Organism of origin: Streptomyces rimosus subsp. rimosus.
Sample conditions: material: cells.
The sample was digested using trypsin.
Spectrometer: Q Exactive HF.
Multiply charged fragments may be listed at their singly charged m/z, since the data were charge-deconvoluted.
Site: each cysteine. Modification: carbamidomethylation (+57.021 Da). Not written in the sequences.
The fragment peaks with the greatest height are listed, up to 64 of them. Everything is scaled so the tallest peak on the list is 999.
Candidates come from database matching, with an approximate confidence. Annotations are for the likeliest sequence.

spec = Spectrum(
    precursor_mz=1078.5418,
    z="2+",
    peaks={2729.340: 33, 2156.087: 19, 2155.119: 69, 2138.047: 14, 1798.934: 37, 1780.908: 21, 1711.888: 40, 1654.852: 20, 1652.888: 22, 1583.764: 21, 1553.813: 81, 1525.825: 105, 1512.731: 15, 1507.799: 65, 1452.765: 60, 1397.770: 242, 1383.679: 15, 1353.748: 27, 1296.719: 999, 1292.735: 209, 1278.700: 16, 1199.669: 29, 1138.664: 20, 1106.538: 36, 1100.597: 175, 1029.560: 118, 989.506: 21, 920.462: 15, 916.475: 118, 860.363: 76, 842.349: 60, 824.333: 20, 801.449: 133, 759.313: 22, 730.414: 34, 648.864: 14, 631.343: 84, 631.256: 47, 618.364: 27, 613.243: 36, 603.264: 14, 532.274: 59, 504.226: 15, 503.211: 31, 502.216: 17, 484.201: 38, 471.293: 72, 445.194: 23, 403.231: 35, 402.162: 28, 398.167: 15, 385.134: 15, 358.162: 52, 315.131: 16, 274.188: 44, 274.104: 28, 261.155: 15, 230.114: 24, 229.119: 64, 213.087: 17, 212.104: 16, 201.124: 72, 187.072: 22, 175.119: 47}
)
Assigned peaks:
y1 +R: 175.119
y2 +V: 274.188
y3 +E: 403.231
y4 +E: 532.274
y5 +V: 631.343
y6 +V: 730.414
y7 +A: 801.449
y8 +D: 916.475
y9 +L: 1029.560
y10 +A: 1100.597
y11 +V: 1199.669
y12 +P: 1296.719
y12²⁺: 648.864
y13 +T: 1397.770
y14 +Q: 1525.825
y16 +GE: 1711.888
y17 +S: 1798.934
b2 +DL: 229.119
b3 +E: 358.162
b4 +S: 445.194
b5 +G: 502.216
b6 +E: 631.256
b7 +Q: 759.313
b8 +T: 860.363
y12-H2O: 1278.700
y17-H2O: 1780.908
b5-H2O: 484.201
b6-H2O: 613.243
b8-H2O: 842.349
a2: 201.124
a6: 603.264
parent: 2156.087
int(GE): 187.072
int(QT-H2O): 212.104
int(QT): 230.114
int(ESG): 274.104
int(GEQ): 315.131
int(SGEQ): 402.162
Call: DLESGEQTPVALDAVVEEVR
Confidence in the match: almost certain, 99%
PTMs: none | Elemental formula: C91H150N24O36 | Monoisotopic mass: 2155.0645 Da | Share of listed intensity explained: 76% | Backbone bonds with an ion: 18 of 19 | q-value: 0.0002 | From protein: Histidine--tRNA ligase (hisS, A0ABY3ZAT1) | Position in protein: 397-416 | Protein's organism: Streptomyces rimosus | Precursor neutral mass: 2155.069 Da | Residues whose order the peaks leave open: D1-L2